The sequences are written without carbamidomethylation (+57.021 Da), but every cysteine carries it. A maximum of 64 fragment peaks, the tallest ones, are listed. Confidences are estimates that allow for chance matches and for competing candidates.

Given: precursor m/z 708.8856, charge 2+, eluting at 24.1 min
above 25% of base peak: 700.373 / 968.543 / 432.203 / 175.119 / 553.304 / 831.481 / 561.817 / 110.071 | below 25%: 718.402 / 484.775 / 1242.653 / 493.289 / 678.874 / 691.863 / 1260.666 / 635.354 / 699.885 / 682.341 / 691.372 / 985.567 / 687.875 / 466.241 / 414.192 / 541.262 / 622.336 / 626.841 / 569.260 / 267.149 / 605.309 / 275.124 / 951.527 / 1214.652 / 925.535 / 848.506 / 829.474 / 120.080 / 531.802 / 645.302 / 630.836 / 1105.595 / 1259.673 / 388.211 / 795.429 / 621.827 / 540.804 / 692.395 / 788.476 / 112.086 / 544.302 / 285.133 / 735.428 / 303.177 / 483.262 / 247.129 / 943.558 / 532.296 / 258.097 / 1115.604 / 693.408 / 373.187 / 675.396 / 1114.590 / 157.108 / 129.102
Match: FFHHLLRYQR
Confidence: confident
Calculated monoisotopic mass: 1415.7575 Da
Mass error: -0.6 ppm
Observed mass: 1415.757 Da
Stretches of unproven order: none
Peaks accounted for:
| m/z | ion |
|---|---|
| 110.071 | imm. H |
| 112.086 | imm. R-NH3 |
| 120.080 | imm. F |
| 157.108 | y1-H2O |
| 175.119 | y1 |
| 247.129 | internal-HH-CO |
| 267.149 | a2 |
| 275.124 | internal-HH |
| 285.133 | internal-FH |
| 303.177 | y2 |
| 388.211 | internal-HHL |
| 414.192 | b3-H2O |
| 432.203 | b3 |
| 466.241 | y3 |
| 484.775 | y7-NH3++ |
| 493.289 | y7++ |
| 541.262 | a4 |
| 553.304 | y8-NH3++ |
| 561.817 | y8++ |
| 569.260 | b4 |
| 605.309 | y4-NH3 |
| 621.827 | b9++ |
| 622.336 | y4 |
| 626.841 | y9-NH3++ |
| 635.354 | y9++ |
| 682.341 | b5 |
| 699.885 | precursor-H2O++ |
| 700.373 | precursor-NH3++ |
| 718.402 | y5-NH3 |
| 735.428 | y5 |
| 795.429 | b6 |
| 831.481 | y6-NH3 |
| 848.506 | y6 |
| 951.527 | b7 |
| 968.543 | y7-NH3 |
| 985.567 | y7 |
| 1105.595 | y8-NH3 |
| 1114.590 | b8 |
| 1214.652 | a9 |
| 1242.653 | b9 |

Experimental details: Sample conditions: run type: standard. Fragmentation used: HCD. No biological sample was used; the peptides were synthesised.